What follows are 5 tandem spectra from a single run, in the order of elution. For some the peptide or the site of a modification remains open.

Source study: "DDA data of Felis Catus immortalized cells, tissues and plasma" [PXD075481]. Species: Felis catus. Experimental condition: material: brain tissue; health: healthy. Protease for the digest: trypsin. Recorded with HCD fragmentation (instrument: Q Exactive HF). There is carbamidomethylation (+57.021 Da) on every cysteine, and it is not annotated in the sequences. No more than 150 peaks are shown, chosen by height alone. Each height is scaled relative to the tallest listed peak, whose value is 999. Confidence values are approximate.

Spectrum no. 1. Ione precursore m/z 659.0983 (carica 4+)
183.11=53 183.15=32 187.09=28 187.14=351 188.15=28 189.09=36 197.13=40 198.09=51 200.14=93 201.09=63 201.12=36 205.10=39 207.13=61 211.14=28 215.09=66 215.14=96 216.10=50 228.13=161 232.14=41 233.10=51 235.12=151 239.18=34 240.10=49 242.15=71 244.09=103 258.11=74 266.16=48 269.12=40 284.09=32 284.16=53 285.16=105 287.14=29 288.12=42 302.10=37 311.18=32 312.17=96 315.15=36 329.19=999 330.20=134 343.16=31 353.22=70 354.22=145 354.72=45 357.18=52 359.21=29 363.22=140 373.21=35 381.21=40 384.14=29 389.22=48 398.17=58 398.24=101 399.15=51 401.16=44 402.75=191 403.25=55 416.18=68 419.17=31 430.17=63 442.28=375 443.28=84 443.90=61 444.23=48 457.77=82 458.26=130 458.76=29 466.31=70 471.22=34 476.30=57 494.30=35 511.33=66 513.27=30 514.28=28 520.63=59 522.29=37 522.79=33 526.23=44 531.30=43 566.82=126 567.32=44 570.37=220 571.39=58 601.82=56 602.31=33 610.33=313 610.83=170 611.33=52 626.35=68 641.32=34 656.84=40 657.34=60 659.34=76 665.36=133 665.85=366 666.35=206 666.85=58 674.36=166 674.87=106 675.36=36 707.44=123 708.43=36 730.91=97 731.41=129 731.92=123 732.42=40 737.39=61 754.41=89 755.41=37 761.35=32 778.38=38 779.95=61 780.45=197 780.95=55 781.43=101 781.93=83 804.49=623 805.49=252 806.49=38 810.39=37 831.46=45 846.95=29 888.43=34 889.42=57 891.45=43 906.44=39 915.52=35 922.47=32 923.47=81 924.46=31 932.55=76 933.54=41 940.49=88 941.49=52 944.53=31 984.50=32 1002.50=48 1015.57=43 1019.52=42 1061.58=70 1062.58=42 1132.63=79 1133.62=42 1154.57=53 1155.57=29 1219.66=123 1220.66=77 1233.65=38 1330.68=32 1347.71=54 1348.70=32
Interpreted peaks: y2 232.14, y3 329.19, y4 442.28, y5 570.37, y6 707.44, y6^2 354.22, y7 804.49, y7^2 402.75, y8 932.55, y9 1061.58, y9^2 531.30, y10 1132.63, y10^2 566.82, y11 1219.66, y11^2 610.33, y12 1347.71, y12^2 674.36, y13^2 730.91, y14^2 781.43, y15^2 846.95, b4 398.24, b5 511.33, b6 626.35, b7 754.41, b8 940.49, y3-NH3 312.17, y8-NH3 915.52, y8-NH3^2 458.26, y9-H2O^2 522.29, y11-NH3^2 601.82, y12-NH3 1330.68, y12-H2O^2 665.36, y12-NH3^2 665.85, b4-NH3 381.21, b5-NH3 494.30, b7-NH3 737.39, b8-H2O 922.47, b8-NH3 923.47, b10-H2O 1154.57, int(IP-CO) 183.15, int(TI-CO) 187.14, int(TI-H2O) 197.13, int(QS-H2O) 198.09, int(LN-CO) 200.14, int(AE) 201.09, int(MT-CO) 205.10, int(PH-CO) 207.13, int(IP) 211.14, int(MT-H2O) 215.09, int(TI) 215.14, int(QS) 216.10, int(LN) 228.13, int(MT) 233.10, int(PH) 235.12, int(EQ-H2O) 240.10, int(IQ) 242.15, int(DQ) 244.09, int(EQ) 258.11, int(HK) 266.16, int(GLN) 285.16, int(SAE) 288.12, int(QW) 315.15, int(NLD) 343.16, int(LDQ) 357.18, int(PHK) 363.22, int(QSAE) 416.18, int(WMT) 419.17, int(DQW) 430.17, int(NLDQ) 471.22, int(PHKI) 476.30, int(TI-CO) isotope 188.15, y3 isotope 330.20, y6^2 isotope 354.72, y7^2 isotope 403.25, y4 isotope 443.28, y8-NH3^2 isotope 458.76, y9-H2O^2 isotope 522.79, y10^2 isotope 567.32, y11^2 isotope 610.83, y11^2 2nd isotope 611.33, y12-NH3^2 isotope 666.35, y12-NH3^2 2nd isotope 666.85, y12^2 isotope 674.87, y12^2 2nd isotope 675.36, y13^2 isotope 731.41, y13^2 2nd isotope 731.92, y13^2 3rd isotope 732.42, b7 isotope 755.41, y14^2 isotope 781.93, y7 isotope 805.49, y7 2nd isotope 806.49, y8 isotope 933.54, b8 isotope 941.49, y9 isotope 1062.58, b10-H2O isotope 1155.57, y11 isotope 1220.66
Peptide call: LGLNLDQWMTIQSAEQPHKIPGR picked at isotope +1
Confidence: almost certain, 99%
Could also be: -
Intensity explained: 80% | Protein match: NADH dehydrogenase [ubiquinone] iron-sulfur protein 5 (NDUFS5, A0ABI8AEE7) | Protein positions: 82-104

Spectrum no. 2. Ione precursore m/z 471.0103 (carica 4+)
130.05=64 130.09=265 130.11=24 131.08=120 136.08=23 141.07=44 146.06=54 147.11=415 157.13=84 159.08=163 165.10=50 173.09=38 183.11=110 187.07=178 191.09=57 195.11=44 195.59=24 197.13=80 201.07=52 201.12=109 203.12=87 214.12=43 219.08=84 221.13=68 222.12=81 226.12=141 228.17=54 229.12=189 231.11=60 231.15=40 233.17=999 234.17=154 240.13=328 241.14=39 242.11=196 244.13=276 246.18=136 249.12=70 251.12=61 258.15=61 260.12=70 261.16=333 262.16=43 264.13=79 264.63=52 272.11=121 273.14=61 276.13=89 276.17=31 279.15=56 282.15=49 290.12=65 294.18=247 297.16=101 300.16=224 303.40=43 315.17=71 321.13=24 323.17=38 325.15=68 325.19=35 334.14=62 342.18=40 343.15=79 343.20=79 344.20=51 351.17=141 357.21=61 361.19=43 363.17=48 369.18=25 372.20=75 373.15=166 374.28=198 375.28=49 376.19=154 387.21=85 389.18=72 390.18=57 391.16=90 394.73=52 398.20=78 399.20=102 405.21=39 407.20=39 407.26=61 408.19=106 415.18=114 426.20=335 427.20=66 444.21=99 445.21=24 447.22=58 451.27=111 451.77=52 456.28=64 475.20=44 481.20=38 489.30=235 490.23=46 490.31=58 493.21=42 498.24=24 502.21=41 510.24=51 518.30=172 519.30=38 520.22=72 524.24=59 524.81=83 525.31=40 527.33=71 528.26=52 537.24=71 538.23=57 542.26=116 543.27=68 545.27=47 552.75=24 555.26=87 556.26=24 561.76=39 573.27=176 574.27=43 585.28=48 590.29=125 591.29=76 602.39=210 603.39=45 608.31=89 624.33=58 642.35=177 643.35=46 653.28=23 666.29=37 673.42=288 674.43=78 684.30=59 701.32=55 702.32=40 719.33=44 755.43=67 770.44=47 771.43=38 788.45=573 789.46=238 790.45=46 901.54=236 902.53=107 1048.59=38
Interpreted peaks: y1 147.11, y2 246.18, y3 374.28, y4 489.30, y5 602.39, y6 673.42, y7 788.45, y7^2 394.73, y8 901.54, y8^2 451.27, y9^2 524.81, b2 258.15, b3 315.17, b4 444.21, b5 591.29, b6 719.33, y1-NH3 130.09, y2-H2O 228.17, y7-H2O 770.44, b2-H2O 240.13, b3-H2O 297.16, b4-H2O 426.20, b5-H2O 573.27, b6-H2O 701.32, b6-NH3 702.32, b6-H2O^2 351.17, int(LDA) 300.16, int(GEF) 334.14, int(LDK) 357.21, int(FLD) 376.19, int(DALD) 415.18, int(FLDA) 447.22, int(LDKV) 456.28, b2-H2O isotope 241.14, y3 isotope 375.28, b4-H2O isotope 427.20, b4 isotope 445.21, y8^2 isotope 451.77, y4 isotope 490.31, y9^2 isotope 525.31, b5-H2O isotope 574.27, y5 isotope 603.39, y6 isotope 674.43, y7 isotope 789.46, y7 2nd isotope 790.45, y8 isotope 902.53
Peptide call: EKGEFQLFLDALDKVK picked at isotope +1
Confidence: almost certain, 99%
Could also be: -
Intensity explained: 41% | Protein match: Carbonic anhydrase (CA3, A0ABI7XYG0) | Protein positions: 152-167

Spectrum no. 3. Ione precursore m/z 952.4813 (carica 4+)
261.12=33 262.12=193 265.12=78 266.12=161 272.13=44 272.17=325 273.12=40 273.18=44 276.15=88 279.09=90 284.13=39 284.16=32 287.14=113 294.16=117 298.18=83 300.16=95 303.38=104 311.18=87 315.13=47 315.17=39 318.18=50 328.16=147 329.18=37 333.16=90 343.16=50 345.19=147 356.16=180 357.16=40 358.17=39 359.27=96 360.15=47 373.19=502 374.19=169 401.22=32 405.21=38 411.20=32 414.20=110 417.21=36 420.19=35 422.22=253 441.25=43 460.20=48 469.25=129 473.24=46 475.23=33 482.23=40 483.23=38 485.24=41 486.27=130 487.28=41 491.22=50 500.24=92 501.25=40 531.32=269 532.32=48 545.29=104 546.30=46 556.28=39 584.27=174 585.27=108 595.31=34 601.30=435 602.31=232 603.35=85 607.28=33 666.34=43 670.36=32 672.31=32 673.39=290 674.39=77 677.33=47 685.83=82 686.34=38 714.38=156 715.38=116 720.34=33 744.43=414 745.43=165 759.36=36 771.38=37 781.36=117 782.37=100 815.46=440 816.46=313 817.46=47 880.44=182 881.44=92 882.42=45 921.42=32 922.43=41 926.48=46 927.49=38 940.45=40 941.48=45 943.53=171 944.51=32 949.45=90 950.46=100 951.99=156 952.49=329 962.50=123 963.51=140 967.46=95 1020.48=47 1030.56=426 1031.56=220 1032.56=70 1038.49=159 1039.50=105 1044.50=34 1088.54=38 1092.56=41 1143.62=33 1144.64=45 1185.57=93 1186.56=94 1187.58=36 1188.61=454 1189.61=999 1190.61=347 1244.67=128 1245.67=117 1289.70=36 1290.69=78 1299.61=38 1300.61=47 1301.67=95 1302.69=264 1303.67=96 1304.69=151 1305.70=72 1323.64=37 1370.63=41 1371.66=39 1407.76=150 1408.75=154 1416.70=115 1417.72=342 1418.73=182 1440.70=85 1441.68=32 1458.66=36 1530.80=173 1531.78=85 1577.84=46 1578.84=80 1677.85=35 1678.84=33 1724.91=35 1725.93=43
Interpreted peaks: y3 359.27, y5 531.32, y7 673.39, y8 744.43, y9 815.46, y10 943.53, y11 1030.56, y12 1143.62, y13 1244.67, y14 1407.76, y16 1577.84, y17 1724.91, y22^2 1092.56, b3 294.16, b4 422.22, b6 666.34, b7 781.36, b8 880.44, b9 967.46, b10 1038.49, b11 1185.57, b12 1299.61, b13 1370.63, b13^2 685.83, y10-NH3 926.48, b3-H2O 276.15, b9-H2O 949.45, b9-NH3 950.46, b9-H2O^2 475.23, b10-H2O 1020.48, b13-NH3^2 677.33, b14-H2O^2 720.34, int(GDV) 272.13, int(NAS) 273.12, int(SQA) 287.14, int(AAGD) 315.13, int(GLF) 318.18, int(AFN) 333.16, int(AGDV) 343.16, int(SQAA) 358.17, int(PFD) 360.15, int(QPF) 373.19, int(VSAF) 405.21, int(SAFN) 420.19, int(QPF) isotope 374.19, y5 isotope 532.32, y7 isotope 674.39, y8 isotope 745.43, b7 isotope 782.37, y9 isotope 816.46, y9 2nd isotope 817.46, b8 isotope 881.44, y10-NH3 isotope 927.49, y11 isotope 1031.56, y11 2nd isotope 1032.56, b10 isotope 1039.50, y12 isotope 1144.64, y13 isotope 1245.67, b12 isotope 1300.61, y14 isotope 1408.75, y16 isotope 1578.84
Peptide call: GVHQPFDVSAFNASYSDSGLFGIYTISQAAAAGDVIK picked at isotope +3
Confidence: highly likely, 95%
Could also be: -
Intensity explained: 43% | Protein match: Ubiquinol-cytochrome c reductase core protein 2 (UQCRC2, A0ABI7YQ76) | Protein positions: 316-352

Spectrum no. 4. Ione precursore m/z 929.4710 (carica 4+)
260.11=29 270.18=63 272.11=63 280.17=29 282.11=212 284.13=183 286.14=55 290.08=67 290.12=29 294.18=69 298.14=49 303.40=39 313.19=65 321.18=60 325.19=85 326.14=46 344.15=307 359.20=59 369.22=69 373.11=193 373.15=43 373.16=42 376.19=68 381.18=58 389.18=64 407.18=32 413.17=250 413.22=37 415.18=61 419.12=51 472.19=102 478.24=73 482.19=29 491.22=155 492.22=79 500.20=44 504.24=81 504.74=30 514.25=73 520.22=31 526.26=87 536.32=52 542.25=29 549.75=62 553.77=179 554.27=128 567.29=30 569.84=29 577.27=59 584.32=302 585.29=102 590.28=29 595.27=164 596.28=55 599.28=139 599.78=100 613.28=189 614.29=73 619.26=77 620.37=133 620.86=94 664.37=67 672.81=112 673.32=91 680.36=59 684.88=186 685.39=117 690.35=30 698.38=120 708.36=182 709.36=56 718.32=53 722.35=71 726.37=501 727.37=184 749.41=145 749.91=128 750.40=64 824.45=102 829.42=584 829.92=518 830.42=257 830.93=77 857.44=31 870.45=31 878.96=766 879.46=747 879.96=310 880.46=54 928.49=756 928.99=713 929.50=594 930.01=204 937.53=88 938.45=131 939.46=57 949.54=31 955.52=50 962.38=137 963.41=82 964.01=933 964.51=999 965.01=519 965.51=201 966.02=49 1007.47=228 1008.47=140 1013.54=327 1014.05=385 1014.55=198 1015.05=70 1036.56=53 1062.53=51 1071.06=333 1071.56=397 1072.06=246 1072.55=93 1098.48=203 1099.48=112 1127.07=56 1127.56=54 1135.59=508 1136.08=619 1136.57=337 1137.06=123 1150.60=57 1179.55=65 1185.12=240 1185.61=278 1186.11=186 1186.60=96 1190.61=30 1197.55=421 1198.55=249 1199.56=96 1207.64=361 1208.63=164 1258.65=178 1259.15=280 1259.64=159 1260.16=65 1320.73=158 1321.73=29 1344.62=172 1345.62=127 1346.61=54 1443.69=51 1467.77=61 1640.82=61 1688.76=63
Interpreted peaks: y3 359.20, y6 584.32, y11^2 569.84, y12^2 620.37, y13^2 684.88, y14^2 749.41, y15^2 829.42, y16^2 878.96, y18^2 964.01, y19^2 1013.54, y20^2 1071.06, y21^2 1135.59, y22^2 1185.12, y23^2 1258.65, b5 526.26, b6 613.28, b7 726.37, b9 938.45, b10 1098.48, b11 1197.55, b12 1344.62, b13 1443.69, y4-NH3 413.22, y6-NH3 567.29, y8-NH3 824.45, y9-NH3 937.53, y15-NH3 1640.82, y16-NH3^2 870.45, y21-NH3^2 1127.07, b6-H2O 595.27, b7-H2O 708.36, a6 585.29, a7 698.38, int(CV) 260.11, int(VAV) 270.18, int(PAD) 284.13, int(DVA) 286.14, int(CE) 290.08, int(VED-H2O) 326.14, int(VED) 344.15, int(FVE) 376.19, int(PADE) 413.17, int(EDVA) 415.18, int(CEE) 419.12, int(PDCV) 472.19, int(FVED) 491.22, int(PADES) 500.20, int(PDCVF) 619.26, int(FVED) isotope 492.22, b6-H2O isotope 596.28, b6 isotope 614.29, y12^2 isotope 620.86, y13^2 isotope 685.39, b7-H2O isotope 709.36, b7 isotope 727.37, y14^2 isotope 749.91, y15^2 isotope 829.92, y15^2 2nd isotope 830.42, y15^2 3rd isotope 830.93, y16^2 isotope 879.46, y16^2 2nd isotope 879.96, y16^2 3rd isotope 880.46, b9 isotope 939.46, y18^2 isotope 964.51, y18^2 2nd isotope 965.01, y18^2 3rd isotope 965.51, y19^2 isotope 1014.05, y19^2 2nd isotope 1014.55, y19^2 3rd isotope 1015.05, y20^2 isotope 1071.56, y20^2 2nd isotope 1072.06, b10 isotope 1099.48, y22^2 isotope 1185.61, y22^2 2nd isotope 1186.11, y22^2 3rd isotope 1186.60, b11 isotope 1198.55, b11 2nd isotope 1199.56, y23^2 isotope 1259.15, b12 isotope 1345.62, b12 2nd isotope 1346.61
Peptide call: LPADESLPDCVFVEDVAVVCEETALITRPGAPSR picked at isotope +2
Confidence: highly likely, 85%
Could also be: PLADESLPDCVFVEDVAVVCEETALITRPGAPSR picked at isotope +2 [less likely, 15%]
Intensity explained: 66% | Protein match: Dimethylargininase (DDAH1, A0ABI7YPM5) | Protein positions: 65-98

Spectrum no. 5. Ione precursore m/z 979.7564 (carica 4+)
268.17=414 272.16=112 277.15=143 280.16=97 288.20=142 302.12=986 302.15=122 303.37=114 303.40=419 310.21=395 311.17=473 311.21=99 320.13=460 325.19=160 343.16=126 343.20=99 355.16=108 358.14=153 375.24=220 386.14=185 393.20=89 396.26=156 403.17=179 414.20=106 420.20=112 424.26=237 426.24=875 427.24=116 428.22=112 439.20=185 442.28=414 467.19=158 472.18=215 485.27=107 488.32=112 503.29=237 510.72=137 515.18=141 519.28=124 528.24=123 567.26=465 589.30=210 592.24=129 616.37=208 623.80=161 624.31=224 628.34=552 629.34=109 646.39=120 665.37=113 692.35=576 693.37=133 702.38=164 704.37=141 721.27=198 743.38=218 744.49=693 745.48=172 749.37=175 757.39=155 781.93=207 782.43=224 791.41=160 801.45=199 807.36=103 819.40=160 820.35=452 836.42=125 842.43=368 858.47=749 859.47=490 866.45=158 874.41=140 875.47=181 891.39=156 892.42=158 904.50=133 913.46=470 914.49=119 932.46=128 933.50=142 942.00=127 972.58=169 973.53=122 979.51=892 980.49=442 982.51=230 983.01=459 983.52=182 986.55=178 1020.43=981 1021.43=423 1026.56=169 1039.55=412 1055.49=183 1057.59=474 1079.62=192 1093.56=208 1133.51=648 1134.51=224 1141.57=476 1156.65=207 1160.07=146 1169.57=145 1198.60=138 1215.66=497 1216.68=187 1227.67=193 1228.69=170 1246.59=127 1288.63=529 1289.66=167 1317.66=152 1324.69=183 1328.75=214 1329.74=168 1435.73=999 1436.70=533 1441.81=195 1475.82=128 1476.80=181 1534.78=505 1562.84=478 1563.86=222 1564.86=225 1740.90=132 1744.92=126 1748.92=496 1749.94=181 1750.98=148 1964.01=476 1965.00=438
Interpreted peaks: y2 288.20, y3 375.24, y4 503.29, y5 616.37, y6 744.49, y8 972.58, y10 1215.66, y11 1328.75, y12 1475.82, y13 1562.84, y13^2 781.93, y14 1748.92, y16 1964.01, y16^2 982.51, b3 320.13, b4 467.19, b8 892.42, b9 1055.49, y4-H2O 485.27, y14-NH3^2 866.45, b3-H2O 302.12, b8-H2O 874.41, a4 439.20, int(PSLQ) 426.24, int(NDNQ) 472.18, int(PSLQY) 589.30, int(PSLQYL) 702.38, int(PSLQ) isotope 427.24, y13^2 isotope 782.43, y16^2 isotope 983.01, y16 isotope 1965.00
Peptide call: TSMFPSLQYLVVNDNQISQWSFINELDKLQSLR picked at isotope +2
Confidence: more likely than not, 70%
Could also be: TSMFPSLQYLVVN[Deamidated]DNQISQWSFINELDKLQSLR picked at isotope +1 [less likely, 10%]; TSMFPSLQYLVVNDN[Deamidated]QISQWSFINELDKLQSLR picked at isotope +1 [less likely, 10%]
Protein match: Tubulin-specific chaperone E (TBCE, A0ABI7Z2Y4) | Protein positions: 304-336